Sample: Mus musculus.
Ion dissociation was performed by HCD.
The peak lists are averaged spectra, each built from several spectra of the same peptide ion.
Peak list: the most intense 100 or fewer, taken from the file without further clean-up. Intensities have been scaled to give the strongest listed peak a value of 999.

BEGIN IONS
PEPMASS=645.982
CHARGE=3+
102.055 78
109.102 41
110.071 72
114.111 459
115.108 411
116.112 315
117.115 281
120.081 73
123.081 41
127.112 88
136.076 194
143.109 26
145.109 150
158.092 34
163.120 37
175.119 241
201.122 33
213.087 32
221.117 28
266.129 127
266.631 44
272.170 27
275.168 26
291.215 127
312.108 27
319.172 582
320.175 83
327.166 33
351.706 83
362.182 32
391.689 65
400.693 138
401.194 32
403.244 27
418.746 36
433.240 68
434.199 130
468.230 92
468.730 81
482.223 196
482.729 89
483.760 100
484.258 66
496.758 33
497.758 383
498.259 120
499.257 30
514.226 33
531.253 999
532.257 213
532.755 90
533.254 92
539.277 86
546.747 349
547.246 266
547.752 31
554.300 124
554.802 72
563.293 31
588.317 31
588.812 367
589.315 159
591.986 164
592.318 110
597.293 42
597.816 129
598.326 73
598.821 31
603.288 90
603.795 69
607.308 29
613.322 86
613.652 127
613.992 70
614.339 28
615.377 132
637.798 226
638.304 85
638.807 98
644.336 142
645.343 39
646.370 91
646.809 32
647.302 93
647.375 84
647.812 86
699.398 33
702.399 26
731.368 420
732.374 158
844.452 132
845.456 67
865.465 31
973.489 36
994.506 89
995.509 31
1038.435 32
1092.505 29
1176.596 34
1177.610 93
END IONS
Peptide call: (itraq4)-S(ph)K(itraq4)SEYELSIPDSGR, fair / (itraq4)-SK(itraq4)S(ph)EYELSIPDSGR, speculative
Source protein: Serine/threonine-protein kinase N2 (Pkn2, Q8BWW9)
Residues: 619-632
Taxon: Mus musculus
Annotation (best match): imm. E (102.055), reporter (114.111), reporter (115.108), reporter (116.112), reporter (117.115), imm. Y (136.076), cleaved tag (145.109), y1-NH3 (158.092), y1 (175.119), int LS (201.122), int PD (213.087), y5(2+) (266.129), y5(2+) isotope (266.631), b1 (312.108), y3 (319.172), y3 isotope (320.175), b3-H2O(2+) (327.166), b4-H3PO4(2+) (351.706), b4-H2O(2+) (391.689), b4(2+) (400.693), b4(2+) isotope (401.194), b5-H3PO4(2+) (433.240), y4 (434.199), b5(2+) (482.223), b5(2+) isotope (482.729), b6-H3PO4(2+) (497.758), b6-H3PO4(2+) isotope (498.259), y5-NH3 (514.226), y5 (531.253), y5 isotope (532.257), y5 2nd isotope (533.254), b6(2+) (546.747), b6(2+) isotope (547.246), b6(2+) 2nd isotope (547.752), b7-H3PO4(2+) (554.300), b7-H3PO4(2+) isotope (554.802), b8-H3PO4(2+) (597.816), b8-H3PO4(2+) isotope (598.326), b8-H3PO4(2+) 2nd isotope (598.821), b7(2+) (603.288), b7(2+) isotope (603.795), precursor-H3PO4(3+) (613.322), precursor-H3PO4(3+) isotope (613.652), precursor-H3PO4(3+) 2nd isotope (613.992), b8-H2O(2+) (637.798), b8-H2O(2+) isotope (638.304), b8-H2O(2+) 2nd isotope (638.807), y6 (644.336), y6 isotope (645.343), b4-H3PO4 (702.399), y7 (731.368), y7 isotope (732.374), y8 (844.452), y8 isotope (845.456), b5-H3PO4 (865.465), y9 (973.489), b6-H3PO4 (994.506), b6-H3PO4 isotope (995.509)